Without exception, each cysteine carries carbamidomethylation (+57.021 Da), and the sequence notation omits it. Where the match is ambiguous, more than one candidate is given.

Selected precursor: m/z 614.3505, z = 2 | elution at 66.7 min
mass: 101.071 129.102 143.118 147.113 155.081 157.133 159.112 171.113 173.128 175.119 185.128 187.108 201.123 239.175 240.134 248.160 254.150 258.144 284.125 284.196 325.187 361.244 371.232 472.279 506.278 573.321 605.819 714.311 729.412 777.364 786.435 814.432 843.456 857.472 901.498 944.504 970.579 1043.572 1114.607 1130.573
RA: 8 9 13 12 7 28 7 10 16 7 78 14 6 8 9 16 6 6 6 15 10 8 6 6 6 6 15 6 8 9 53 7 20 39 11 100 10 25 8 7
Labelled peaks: y1 147.11 | y2 248.16 | y3 361.24 | y7 729.41 | y8 786.44 | y9 857.47 | y10 944.50 | y11 1043.57 | y12 1114.61 | b2 185.13 | b3 284.20 | b4 371.23 | y1-18 129.10 | a2 157.13 | AV-28 internal 143.12 | GP internal 155.08 | VS-28 internal 159.11 | AV internal 171.11 | VS internal 187.11 | AVS-18 internal 240.13 | GPV internal 254.15 | AVS internal 258.14
Call: LAVSAGDGPVITK (99%)
Mods: none | Intensity explained: 74% | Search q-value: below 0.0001 | Observed mass: 1226.686 Da | Order not fixed by the main ion series: D7-V10

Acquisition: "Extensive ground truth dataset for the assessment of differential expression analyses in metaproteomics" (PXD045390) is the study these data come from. Peptides were produced with trypsin as the protease. Instrument and fragmentation method: Orbitrap Exploris 480, HCD.